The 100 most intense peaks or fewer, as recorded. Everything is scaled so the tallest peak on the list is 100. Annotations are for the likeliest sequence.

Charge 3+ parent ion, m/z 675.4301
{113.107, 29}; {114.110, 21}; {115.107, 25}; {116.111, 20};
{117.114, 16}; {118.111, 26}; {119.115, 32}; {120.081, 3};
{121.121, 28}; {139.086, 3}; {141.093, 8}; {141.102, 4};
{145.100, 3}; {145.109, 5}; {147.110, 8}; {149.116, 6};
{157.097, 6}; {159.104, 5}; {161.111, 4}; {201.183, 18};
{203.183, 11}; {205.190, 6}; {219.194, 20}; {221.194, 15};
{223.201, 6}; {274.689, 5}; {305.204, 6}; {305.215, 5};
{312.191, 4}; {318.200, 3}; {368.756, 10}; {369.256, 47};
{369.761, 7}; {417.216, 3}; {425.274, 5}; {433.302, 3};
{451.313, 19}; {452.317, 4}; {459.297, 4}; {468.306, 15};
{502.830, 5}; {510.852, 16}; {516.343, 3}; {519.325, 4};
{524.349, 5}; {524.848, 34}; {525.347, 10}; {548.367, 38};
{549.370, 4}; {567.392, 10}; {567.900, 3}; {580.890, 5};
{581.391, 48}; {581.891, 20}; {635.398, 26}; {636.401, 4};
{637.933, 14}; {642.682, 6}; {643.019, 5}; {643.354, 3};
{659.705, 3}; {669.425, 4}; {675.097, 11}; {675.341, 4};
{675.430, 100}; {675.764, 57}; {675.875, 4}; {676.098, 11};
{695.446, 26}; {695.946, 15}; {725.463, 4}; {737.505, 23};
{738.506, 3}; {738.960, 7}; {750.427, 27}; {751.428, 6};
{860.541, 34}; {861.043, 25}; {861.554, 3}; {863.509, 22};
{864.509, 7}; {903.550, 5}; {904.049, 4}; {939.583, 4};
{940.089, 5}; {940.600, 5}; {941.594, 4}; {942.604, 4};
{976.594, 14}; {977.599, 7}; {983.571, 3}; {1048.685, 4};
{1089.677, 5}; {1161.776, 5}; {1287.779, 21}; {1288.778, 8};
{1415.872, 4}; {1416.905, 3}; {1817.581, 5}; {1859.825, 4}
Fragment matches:
451.313	y1
548.367	y2
274.689	y2++
635.398	y3
318.200	y3++
750.427	y4
863.509	y5
976.594	y6
1089.677	y7
1287.779	y9
737.505	b1
369.256	b1++
468.306	b3++
1048.685	b4
524.848	b4++
1161.776	b5
581.391	b5++
637.933	b6++
695.446	b7++
738.960	b8++
433.302	y1-H2O
459.297	b3-H2O++
516.343	b4-NH3++
669.425	parent-H2O+++
675.430	parent+++
312.191	internal PTI
425.274	internal PTIL
305.215	cleaved tag
113.107	reporter ion
114.110	reporter ion
115.107	reporter ion
116.111	reporter ion
117.114	reporter ion
118.111	reporter ion
119.115	reporter ion
121.121	reporter ion
369.761	b1++ isotope
452.317	y1 isotope
525.347	b4++ isotope
549.370	y2 isotope
581.891	b5++ isotope
636.401	y3 isotope
675.764	parent+++ isotope
676.098	parent+++ 2nd isotope
695.946	b7++ isotope
738.506	b1 isotope
751.428	y4 isotope
864.509	y5 isotope
977.599	y6 isotope
1288.778	y9 isotope
Candidates, best first:
- [iTRAQ8plex]-K[iTRAQ8plex]PTILIDSPK[iTRAQ8plex] 99%
Monoisotopic mass: 2023.2809 Da | Precursor error: -6.2 ppm | Bond coverage: 8 of 9 | Order taken from the database: P2-T3

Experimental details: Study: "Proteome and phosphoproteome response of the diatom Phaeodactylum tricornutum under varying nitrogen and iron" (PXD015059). This sample is of Phaeodactylum tricornutum origin. MS/MS acquired on LTQ Orbitrap Velos.